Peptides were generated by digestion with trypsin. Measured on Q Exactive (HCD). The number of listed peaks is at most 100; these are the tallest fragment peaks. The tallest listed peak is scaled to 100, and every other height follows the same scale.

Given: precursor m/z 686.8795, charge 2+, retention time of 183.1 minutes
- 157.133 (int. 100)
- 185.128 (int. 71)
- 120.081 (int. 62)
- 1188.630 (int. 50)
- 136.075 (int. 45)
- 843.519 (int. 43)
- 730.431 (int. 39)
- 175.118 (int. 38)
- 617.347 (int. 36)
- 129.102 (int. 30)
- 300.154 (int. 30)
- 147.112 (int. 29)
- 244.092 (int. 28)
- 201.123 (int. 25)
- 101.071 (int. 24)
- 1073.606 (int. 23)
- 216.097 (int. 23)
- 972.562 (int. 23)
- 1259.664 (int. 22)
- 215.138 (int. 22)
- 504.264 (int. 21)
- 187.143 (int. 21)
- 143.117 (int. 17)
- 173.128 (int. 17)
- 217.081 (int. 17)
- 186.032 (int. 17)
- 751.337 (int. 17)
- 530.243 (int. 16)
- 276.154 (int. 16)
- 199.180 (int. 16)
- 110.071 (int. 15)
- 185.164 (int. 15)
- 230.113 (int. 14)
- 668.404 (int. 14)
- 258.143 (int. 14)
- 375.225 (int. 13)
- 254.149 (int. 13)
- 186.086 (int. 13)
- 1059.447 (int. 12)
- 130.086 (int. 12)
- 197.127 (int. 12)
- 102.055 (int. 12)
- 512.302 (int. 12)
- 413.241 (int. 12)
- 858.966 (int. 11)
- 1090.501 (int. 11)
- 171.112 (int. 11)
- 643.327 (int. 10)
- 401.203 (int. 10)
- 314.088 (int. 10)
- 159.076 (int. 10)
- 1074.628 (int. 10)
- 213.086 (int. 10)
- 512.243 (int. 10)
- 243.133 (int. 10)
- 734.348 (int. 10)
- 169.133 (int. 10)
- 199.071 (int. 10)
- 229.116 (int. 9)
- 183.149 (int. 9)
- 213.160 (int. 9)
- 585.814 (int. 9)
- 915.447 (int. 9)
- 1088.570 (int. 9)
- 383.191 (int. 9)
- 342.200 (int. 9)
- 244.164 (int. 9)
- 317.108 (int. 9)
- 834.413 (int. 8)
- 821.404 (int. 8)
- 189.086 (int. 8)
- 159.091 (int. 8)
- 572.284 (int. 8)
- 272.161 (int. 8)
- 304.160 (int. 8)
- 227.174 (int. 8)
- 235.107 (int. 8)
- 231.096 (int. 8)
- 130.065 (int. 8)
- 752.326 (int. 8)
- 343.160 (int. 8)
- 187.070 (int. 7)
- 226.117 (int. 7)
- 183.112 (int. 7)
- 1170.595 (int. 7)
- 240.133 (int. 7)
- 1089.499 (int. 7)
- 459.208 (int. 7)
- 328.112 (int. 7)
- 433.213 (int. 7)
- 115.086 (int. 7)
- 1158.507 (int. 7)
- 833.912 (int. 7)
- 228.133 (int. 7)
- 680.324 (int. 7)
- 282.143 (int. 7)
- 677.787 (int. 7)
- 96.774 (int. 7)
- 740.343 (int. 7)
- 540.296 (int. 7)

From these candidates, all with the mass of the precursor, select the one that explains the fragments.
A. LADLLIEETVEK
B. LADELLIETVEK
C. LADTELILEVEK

Candidate C, LADTELILEVEK. The counts of b and y ions that match are 10 for A, 8 for B and 16 for C.

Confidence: 99%
Fragment ions: imm E 102.055, y1-18 129.102, y1-17 130.086, y1 147.112, a2 157.133, b2 185.128, y2-18 258.143, a3 272.161, y2 276.154, b3-18 282.143, b3 300.154, int(LEV) 342.200, y3 375.225, b4-18 383.191, b4 401.203, int(DTEL) 459.208, y4 504.264, b5 530.243, y10-18^2 585.814, y5 617.347, b6 643.327, y6 730.431, y7 843.519, y8 972.562, y9 1073.606, y10 1188.630, y11 1259.664